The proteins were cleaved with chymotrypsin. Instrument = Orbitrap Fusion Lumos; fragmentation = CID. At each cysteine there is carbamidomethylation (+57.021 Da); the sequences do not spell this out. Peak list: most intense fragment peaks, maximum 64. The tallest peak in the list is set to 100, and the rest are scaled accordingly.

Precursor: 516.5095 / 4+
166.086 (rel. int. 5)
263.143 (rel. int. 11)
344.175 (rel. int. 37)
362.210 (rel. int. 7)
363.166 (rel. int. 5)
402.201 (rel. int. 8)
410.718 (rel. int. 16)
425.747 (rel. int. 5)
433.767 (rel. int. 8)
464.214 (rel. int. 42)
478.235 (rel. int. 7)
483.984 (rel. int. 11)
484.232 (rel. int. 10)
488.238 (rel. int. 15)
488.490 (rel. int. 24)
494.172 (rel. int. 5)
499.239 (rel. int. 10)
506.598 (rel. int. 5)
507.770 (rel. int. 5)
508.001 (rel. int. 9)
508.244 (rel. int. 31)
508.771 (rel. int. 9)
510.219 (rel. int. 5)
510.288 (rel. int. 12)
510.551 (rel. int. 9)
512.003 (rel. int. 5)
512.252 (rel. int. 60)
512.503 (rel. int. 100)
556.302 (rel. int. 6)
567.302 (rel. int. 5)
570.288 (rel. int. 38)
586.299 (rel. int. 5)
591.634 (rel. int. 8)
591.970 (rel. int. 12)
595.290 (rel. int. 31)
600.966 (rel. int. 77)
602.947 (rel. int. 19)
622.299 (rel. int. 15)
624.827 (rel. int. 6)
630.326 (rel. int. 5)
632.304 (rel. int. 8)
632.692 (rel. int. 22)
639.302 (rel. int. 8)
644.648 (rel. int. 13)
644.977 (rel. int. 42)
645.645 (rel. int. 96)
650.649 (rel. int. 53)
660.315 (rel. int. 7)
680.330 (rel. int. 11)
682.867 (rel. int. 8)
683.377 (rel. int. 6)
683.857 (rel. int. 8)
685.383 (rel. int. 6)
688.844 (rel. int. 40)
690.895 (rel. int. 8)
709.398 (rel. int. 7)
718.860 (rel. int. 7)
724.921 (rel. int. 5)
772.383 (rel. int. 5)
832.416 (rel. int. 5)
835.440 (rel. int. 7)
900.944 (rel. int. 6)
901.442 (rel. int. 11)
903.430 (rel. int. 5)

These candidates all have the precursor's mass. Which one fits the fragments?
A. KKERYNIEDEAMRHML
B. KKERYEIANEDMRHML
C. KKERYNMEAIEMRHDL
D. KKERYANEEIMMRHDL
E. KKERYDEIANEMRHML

Chosen: E (KKERYDEIANEMRHML). For the b and y ions, the match counts are 10 for A, 10 for B, 3 for C, 3 for D and 13 for E.

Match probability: 0.99
Identified fragments:
  263.143 y2
  344.175 y5^2
  410.718 b6^2
  512.003 prec-H2O^4
  512.252 prec-NH3^4
  512.503 prec-NH3^4 isotope
  556.302 y4
  567.302 b9^2
  600.966 b14^3
  602.947 y14^3
  622.299 y10^2
  644.648 b15^3
  645.645 y15^3
  680.330 b11-NH3^2
  688.844 b11^2
  832.416 b13^2
  900.944 b14^2
  901.442 b14^2 isotope